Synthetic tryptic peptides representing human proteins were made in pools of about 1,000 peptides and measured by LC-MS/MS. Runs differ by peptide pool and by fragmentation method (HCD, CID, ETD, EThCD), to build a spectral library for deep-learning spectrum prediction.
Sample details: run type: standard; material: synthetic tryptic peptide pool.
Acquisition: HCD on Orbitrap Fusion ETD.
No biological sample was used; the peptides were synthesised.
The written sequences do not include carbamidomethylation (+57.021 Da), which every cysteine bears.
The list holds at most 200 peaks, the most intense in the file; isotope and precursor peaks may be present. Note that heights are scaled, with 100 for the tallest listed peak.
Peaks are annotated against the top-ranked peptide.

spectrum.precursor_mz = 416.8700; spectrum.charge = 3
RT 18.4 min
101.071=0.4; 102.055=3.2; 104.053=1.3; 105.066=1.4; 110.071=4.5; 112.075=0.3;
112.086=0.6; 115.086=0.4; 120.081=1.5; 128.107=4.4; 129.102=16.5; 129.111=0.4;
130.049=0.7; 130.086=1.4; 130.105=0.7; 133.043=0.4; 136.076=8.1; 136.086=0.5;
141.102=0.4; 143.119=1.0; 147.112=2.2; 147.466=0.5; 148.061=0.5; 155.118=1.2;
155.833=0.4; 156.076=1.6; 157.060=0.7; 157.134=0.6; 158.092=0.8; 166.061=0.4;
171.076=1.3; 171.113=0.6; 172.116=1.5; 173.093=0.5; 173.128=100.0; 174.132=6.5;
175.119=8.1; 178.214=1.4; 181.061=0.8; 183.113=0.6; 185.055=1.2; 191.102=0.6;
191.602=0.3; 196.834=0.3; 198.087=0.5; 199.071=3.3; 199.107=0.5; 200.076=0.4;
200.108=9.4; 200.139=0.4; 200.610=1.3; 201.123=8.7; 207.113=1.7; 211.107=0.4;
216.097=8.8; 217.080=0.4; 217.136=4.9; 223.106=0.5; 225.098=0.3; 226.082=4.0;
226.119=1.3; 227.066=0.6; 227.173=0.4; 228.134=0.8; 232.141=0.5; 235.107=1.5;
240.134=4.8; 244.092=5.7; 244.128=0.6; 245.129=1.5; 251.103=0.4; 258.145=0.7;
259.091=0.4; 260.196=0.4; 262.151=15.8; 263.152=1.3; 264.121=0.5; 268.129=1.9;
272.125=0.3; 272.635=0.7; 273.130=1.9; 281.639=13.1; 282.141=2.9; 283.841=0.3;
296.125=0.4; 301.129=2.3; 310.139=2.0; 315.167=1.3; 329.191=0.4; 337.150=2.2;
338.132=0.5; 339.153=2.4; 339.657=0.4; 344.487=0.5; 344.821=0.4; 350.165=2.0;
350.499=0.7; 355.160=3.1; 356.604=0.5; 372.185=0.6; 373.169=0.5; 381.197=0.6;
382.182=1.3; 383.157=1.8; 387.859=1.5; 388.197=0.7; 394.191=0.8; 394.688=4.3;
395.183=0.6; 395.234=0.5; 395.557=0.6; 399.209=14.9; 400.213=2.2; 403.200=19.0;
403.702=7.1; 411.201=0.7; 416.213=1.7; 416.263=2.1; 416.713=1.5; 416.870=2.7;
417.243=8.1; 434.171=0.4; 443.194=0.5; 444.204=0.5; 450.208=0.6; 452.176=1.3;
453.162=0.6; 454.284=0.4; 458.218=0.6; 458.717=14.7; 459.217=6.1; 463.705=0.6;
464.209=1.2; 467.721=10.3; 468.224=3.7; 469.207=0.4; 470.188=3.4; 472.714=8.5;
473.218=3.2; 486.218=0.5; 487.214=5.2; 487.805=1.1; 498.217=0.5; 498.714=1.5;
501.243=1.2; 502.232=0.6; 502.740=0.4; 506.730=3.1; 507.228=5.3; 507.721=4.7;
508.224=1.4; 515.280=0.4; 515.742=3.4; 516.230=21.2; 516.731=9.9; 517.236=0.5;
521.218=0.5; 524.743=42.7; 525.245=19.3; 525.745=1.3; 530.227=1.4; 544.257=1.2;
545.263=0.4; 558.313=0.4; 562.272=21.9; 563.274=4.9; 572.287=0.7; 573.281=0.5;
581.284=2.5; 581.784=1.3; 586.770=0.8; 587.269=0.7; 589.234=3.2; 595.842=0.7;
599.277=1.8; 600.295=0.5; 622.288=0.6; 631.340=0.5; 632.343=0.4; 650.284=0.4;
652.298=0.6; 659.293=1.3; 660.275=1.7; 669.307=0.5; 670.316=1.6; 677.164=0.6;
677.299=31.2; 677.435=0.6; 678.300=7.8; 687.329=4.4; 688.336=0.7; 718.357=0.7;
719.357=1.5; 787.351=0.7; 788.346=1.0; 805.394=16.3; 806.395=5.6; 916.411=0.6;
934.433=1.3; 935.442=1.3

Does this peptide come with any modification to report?
None.

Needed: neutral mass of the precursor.
Neutral mass = 3 × (m/z − 1.00728) = 1247.588 Da.

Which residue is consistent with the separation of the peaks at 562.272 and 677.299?
The gap is 115.027, which matches aspartate (D), residue mass 115.027.

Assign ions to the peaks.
{"102.06": "immonium E", "110.07": "immonium H", "112.09": "immonium R-NH3", "129.11": "immonium R", "136.08": "immonium Y", "158.09": "y(1)-NH3", "173.13": "a(2)", "174.13": "a(2) isotope", "175.12": "y(1)", "183.11": "b(2)-H2O", "191.10": "y(3)-H2O(2+)", "191.60": "y(3)-H2O(2+) isotope", "200.11": "y(3)(2+)", "200.14": "int IN-CO", "200.61": "y(3)(2+) isotope", "201.12": "b(2)", "216.10": "int NE-CO", "225.10": "int HS", "226.08": "int NE-H2O", "228.13": "int IN", "240.13": "int EK-H2O", "244.09": "int NE", "244.13": "int KD", "258.15": "int EK", "262.15": "y(2)", "263.15": "y(2) isotope", "272.64": "y(4)-H2O(2+)", "273.13": "y(4)-NH3(2+)", "281.64": "y(4)(2+)", "282.14": "y(4)(2+) isotope", "301.13": "int YH", "315.17": "b(3)", "339.15": "y(5)(2+)", "339.66": "y(5)(2+) isotope", "350.17": "y(8)(3+)", "350.50": "y(8)(3+) isotope", "355.16": "int EKD-H2O", "372.19": "int NEK", "373.17": "int EKD", "381.20": "y(3)-H2O", "382.18": "y(3)-NH3", "387.86": "y(9)(3+)", "388.20": "y(9)(3+) isotope", "394.19": "y(6)-H2O(2+)", "394.69": "y(6)-NH3(2+)", "395.18": "y(6)-NH3(2+) isotope", "399.21": "y(3)", "400.21": "y(3) isotope", "403.20": "y(6)(2+)", "403.70": "y(6)(2+) isotope", "416.21": "a(4)", "416.87": "p(3+)", "444.20": "b(4)", "458.72": "y(7)-H2O(2+)", "459.22": "y(7)-H2O(2+) isotope", "467.72": "y(7)(2+)", "468.22": "y(7)(2+) isotope", "487.21": "int NEKD", "515.74": "y(8)-H2O(2+)", "516.23": "y(8)-NH3(2+)", "516.73": "y(8)-NH3(2+) isotope", "517.24": "y(8)-NH3(2+) 2nd isotope", "524.74": "y(8)(2+)", "525.25": "y(8)(2+) isotope", "525.75": "y(8)(2+) 2nd isotope", "544.26": "y(4)-H2O", "545.26": "y(4)-H2O isotope", "562.27": "y(4)", "563.27": "y(4) isotope", "581.28": "y(9)(2+)", "581.78": "y(9)(2+) isotope", "659.29": "y(5)-H2O", "660.28": "y(5)-NH3", "677.30": "y(5)", "678.30": "y(5) isotope", "687.33": "b(6)", "688.34": "b(6) isotope", "805.39": "y(6)", "806.40": "y(6) isotope", "934.43": "y(7)", "935.44": "y(7) isotope"}

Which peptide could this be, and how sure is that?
{"SINEKDYHSR": "99%"}